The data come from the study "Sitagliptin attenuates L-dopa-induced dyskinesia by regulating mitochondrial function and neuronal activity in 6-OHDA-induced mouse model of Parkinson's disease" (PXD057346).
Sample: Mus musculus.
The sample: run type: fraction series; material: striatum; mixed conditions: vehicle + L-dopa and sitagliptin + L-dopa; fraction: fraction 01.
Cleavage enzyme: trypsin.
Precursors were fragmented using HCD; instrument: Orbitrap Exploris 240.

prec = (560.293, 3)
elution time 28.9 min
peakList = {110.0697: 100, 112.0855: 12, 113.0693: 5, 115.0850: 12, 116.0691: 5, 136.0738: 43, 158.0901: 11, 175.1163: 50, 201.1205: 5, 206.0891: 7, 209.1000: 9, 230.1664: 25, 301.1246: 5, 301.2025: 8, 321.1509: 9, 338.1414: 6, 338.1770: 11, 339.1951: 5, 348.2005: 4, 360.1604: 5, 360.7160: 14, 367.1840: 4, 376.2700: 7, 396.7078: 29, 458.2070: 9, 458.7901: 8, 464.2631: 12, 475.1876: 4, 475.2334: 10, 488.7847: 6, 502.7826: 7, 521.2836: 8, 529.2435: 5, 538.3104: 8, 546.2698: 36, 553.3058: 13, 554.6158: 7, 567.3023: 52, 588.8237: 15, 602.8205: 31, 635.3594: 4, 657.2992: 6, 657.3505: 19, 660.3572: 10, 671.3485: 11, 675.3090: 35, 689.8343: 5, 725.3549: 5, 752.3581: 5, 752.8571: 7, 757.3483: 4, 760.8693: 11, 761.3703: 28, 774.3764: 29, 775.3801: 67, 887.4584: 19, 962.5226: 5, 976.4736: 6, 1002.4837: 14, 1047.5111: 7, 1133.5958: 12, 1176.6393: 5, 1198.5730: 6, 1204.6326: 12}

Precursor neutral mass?
Result 1677.857 Da; calc: (m/z − 1.00728) × 3.

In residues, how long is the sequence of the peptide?
Residue count: 12.

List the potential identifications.
(tmt)-AYGRDIVEAHYR (99%)

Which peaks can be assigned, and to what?
110.0697 = imm(H) | 112.0855 = imm(R-NH3) | 136.0738 = imm(Y) | 158.0901 = y1-NH3+ | 175.1163 = y1+ | 209.1000 = int. AH | 230.1664 = tag ion | 301.1246 = int. HY | 301.2025 = b1+ | 321.1509 = y2-NH3+ | 338.1414 = int. EAH | 338.1770 = y2+ | 339.1951 = b4++ | 396.7078 = b5++ | 458.2070 = y3-NH3+ | 464.2631 = b2+ | 475.2334 = y3+ | 502.7826 = b7++ | 521.2836 = b3+ | 529.2435 = y4-NH3+ | 546.2698 = y4+ | 554.6158 = prec-NH3+++ | 567.3023 = b8++ | 602.8205 = b9++ | 657.2992 = y5-H2O+ | 660.3572 = b4-NH3+ | 671.3485 = b10++ | 675.3090 = y5+ | 689.8343 = y11++ | 757.3483 = y6-NH3+ | 774.3764 = y6+ | 775.3801 = b5-NH3+ | 887.4584 = y7+ | 1002.4837 = y8+ | 1133.5958 = b8+ | 1176.6393 = a9+ | 1198.5730 = y10-NH3+ | 1204.6326 = b9+

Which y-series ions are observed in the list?
y1, y2, y3, y4, y5, y6, y7, y8 and y11.

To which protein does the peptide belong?
Glutamine synthetase (Glul, P15105), residues 170 to 181 (other genes whose proteins hold it: 2).

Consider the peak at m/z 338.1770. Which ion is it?
mz=338.1770; ion=y2+; description=the last 2 residues (YR), charge 1+

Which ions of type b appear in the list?
b1, b2, b3, b4, b5, b7, b8, b9 and b10.